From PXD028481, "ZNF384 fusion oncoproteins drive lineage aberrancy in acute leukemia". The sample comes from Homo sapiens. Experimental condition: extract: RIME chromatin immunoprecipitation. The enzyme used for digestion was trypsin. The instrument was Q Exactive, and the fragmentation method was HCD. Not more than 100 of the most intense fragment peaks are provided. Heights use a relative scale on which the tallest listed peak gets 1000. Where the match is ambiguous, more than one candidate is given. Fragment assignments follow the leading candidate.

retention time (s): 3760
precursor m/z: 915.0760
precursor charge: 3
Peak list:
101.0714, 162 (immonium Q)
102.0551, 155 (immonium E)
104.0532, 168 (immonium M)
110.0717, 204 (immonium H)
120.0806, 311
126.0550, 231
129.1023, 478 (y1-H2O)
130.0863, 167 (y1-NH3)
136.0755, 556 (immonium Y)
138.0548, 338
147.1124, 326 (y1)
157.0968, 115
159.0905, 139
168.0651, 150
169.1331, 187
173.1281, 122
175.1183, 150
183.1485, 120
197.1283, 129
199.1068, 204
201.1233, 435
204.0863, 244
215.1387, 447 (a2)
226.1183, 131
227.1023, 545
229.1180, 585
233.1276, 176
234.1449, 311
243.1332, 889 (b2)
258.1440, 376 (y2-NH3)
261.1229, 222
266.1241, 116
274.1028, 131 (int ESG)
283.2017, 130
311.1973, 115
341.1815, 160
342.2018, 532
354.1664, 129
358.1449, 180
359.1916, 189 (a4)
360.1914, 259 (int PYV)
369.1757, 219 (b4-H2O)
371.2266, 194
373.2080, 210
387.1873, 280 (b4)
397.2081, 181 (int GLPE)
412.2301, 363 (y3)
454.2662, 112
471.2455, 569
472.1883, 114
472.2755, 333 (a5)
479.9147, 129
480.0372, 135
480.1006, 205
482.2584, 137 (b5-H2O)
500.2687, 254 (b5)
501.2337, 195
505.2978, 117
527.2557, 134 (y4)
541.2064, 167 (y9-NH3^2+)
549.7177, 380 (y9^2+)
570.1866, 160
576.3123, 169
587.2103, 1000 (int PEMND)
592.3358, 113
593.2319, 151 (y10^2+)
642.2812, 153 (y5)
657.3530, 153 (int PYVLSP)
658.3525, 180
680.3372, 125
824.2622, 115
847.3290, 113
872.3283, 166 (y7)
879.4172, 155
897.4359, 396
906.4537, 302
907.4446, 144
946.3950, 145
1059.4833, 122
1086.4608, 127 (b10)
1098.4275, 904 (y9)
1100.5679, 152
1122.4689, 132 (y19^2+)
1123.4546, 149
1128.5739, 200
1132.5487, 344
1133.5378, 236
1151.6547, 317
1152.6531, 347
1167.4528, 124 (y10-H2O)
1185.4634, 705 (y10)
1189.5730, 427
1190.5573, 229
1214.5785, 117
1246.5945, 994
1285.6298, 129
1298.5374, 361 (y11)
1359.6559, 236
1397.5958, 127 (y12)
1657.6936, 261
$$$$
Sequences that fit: {"LESGLPEMNDPYVLSPEDDDDHQK": 0.99}
Mods: none
Molecular formula: C116H175N29O46S
Calculated mass: 2742.1967 Da
From protein: Zinc finger protein 384 (ZNF384, Q8TF68)
Protein's organism: Homo sapiens
Specificity: one end was not made by the enzyme
Stretches of unproven order: L1-E2, S3-G4, P6-D10, P11-Y12, P16-E17, H22-Q23